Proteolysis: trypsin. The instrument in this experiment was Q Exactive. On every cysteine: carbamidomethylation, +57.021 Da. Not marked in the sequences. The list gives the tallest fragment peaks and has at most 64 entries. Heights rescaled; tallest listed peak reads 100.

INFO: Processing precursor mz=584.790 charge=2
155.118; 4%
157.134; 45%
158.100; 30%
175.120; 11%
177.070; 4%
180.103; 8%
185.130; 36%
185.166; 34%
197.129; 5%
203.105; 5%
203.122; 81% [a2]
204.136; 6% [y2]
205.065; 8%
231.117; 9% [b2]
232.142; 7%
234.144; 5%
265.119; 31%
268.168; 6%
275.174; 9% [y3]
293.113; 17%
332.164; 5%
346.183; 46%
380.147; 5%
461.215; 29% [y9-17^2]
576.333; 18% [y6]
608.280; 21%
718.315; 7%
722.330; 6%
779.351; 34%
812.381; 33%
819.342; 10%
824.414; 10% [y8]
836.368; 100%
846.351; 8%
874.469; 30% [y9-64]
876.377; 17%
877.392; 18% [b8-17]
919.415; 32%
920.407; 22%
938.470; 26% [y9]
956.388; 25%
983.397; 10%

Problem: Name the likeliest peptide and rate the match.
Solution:
  MVNTM(ox)STLAGK, probability 98%

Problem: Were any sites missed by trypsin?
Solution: Zero.

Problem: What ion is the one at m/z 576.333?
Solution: The peak at m/z 576.333 is assigned to y6, which represents the last 6 residues (STLAGK), charge 1+.

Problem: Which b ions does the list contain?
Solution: b2.